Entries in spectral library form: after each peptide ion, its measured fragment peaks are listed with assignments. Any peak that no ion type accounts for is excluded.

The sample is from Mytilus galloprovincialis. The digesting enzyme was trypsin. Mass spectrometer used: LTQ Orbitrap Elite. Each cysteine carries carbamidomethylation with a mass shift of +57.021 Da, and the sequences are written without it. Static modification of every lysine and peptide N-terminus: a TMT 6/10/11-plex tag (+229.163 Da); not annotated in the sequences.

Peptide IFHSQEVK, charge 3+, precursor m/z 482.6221
101.0701, 5 imm Q
110.0711, 94 imm H
120.0804, 5 imm F
216.0969, 5 int. SQ
230.1696, 36 intact tag
285.1343, 4 int. FH
315.2583, 13 a(1)
343.2530, 45 b(1)
345.1394, 6 int. SQE
376.2750, 36 y(1)
462.3262, 13 a(2)
475.3434, 31 y(2)
490.3213, 100 b(2)
586.3752, 9 y(3)-H2O
599.3840, 13 a(3)
604.3850, 32 y(3)
627.3793, 14 b(3)
714.4124, 7 b(4)
715.4149, 14 y(4)-NH3
732.4415, 10 y(4)
801.4613, 4 y(5)-H2O
819.4706, 16 y(5)
Match confidence: 0.99

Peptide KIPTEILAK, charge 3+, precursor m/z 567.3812
230.1701, 86 intact tag
376.2754, 62 y(1)
429.3031, 11 y(2)-H2O
441.2341, 12 int. IPTE
447.3121, 53 y(2)
514.3307, 10 b(5)^2
542.3856, 11 y(3)-H2O
560.3972, 66 y(3)
587.4297, 50 b(1)
672.5137, 16 a(2)
673.4813, 24 y(4)
700.5068, 30 b(2)
802.5193, 24 y(5)
903.5707, 12 y(6)
1000.6243, 100 y(7)
1027.6499, 25 b(5)
1140.7297, 14 b(6)
Match confidence: 0.99

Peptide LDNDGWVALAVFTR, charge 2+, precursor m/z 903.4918
120.0801, 11 imm F
158.0916, 6 y(1)-NH3
175.1183, 29 y(1)
230.1694, 61 intact tag
259.1387, 9 y(2)-NH3
276.1652, 7 y(2)
315.2586, 15 a(1)
343.2523, 15 b(1)
406.2073, 7 y(3)-NH3
423.2322, 7 y(3)
458.2794, 34 b(2)
593.3362, 10 y(5)
687.3472, 33 b(4)
706.4197, 7 y(6)
744.3682, 43 b(5)
777.4597, 18 y(7)
876.5189, 14 y(8)
930.4491, 62 b(6)
1029.5145, 38 b(7)
1062.5961, 9 y(9)
1100.5544, 43 b(8)
1119.6282, 100 y(10)
1213.6257, 16 b(9)
1284.6763, 16 b(10)
1348.6978, 58 y(12)
1463.7136, 30 y(13)
Match confidence: 0.99